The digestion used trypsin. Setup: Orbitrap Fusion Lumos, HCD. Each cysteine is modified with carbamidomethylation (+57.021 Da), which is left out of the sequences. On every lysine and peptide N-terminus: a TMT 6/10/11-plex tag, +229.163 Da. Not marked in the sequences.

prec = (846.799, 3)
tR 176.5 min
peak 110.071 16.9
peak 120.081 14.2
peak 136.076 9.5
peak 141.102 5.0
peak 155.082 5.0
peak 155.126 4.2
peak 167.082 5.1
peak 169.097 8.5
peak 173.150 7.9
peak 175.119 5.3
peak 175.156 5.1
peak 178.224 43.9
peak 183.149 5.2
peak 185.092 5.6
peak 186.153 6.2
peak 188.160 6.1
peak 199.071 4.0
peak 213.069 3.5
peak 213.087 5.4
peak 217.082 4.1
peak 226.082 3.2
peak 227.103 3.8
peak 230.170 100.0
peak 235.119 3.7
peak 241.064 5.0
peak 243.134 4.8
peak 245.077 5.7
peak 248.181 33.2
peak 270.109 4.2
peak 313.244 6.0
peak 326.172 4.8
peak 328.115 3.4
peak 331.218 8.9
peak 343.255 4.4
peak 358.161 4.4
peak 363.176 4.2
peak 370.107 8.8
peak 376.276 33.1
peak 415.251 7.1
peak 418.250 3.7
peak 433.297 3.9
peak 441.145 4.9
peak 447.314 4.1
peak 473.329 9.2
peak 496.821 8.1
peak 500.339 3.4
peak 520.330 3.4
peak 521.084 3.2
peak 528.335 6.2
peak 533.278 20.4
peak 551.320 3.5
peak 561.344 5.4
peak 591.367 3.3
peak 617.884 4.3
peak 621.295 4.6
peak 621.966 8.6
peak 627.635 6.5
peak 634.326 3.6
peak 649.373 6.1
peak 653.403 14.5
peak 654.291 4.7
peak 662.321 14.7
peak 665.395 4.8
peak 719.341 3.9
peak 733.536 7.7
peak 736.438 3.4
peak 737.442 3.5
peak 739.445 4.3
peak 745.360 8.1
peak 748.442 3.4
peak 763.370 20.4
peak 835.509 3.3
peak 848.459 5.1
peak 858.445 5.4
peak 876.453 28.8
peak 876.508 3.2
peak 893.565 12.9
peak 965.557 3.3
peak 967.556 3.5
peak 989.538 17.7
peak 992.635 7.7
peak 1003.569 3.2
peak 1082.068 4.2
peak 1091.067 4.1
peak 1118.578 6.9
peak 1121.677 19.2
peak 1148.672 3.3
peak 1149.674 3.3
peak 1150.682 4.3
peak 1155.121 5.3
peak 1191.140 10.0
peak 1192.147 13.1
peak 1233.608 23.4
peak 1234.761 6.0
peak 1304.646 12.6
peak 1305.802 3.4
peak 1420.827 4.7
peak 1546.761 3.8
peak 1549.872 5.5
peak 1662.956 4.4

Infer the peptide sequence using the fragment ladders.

The precursor sits at m/z 846.799 with charge 3+, so the neutral mass is 2537.375 Da.

From a start of water plus a proton (19.018), the y ions read from the C-terminal end:
y1 376.276: +357.258 = K(+229.16)
y2 733.536: +357.260 = K(+229.16)
y3 893.565: +160.029 = C(+57.02)
y4 992.635: +99.070 = V
y5 1121.677: +129.042 = E
y6 1234.761: +113.084 = L/I
y7 1305.802: +71.041 = A
y8 1420.827: +115.025 = D
y9 1549.872: +129.045 = E
y10 1662.956: +113.084 = L/I
Interval from the last y ion to the full peptide (MH+): 875.43 = unidentified residues

b series, N-terminal residue first, counted from a proton (1.007):
b1 331.218: +330.211 = T with the terminal +229.16
b2 418.250: +87.032 = S
b3 533.278: +115.028 = D
b4 662.321: +129.043 = E
b5 763.370: +101.049 = T
b6 876.453: +113.083 = L/I
b7 989.538: +113.085 = L/I
b8 1118.578: +129.040 = E
b9 1233.608: +115.030 = D
b10 1304.646: +71.038 = A
b12 1546.761: +242.115 = a gap (could be E + L/I, or N + Q, in either order)

Sequence matched: TSDETLLEDAIEVCKK (theoretical mass 2537.387 Da). The mass differences alone cannot distinguish L from I.

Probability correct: 0.99
Ion assignments:
mz,ion
230.170,whole tag
331.218,b1
358.161,int. LED
376.276,y1
418.250,b2
496.821,y4²⁺
533.278,b3
561.344,y5²⁺
617.884,y6²⁺
634.326,a4
653.403,y7²⁺
662.321,b4
733.536,y2
745.360,b5-H2O
763.370,b5
848.459,a6
858.445,b6-H2O
876.453,b6
893.565,y3
989.538,b7
992.635,y4
1003.569,y13²⁺
1082.068,b15²⁺
1118.578,b8
1121.677,y5
1233.608,b9
1234.761,y6
1304.646,b10
1305.802,y7
1420.827,y8
1546.761,b12
1549.872,y9
1662.956,y10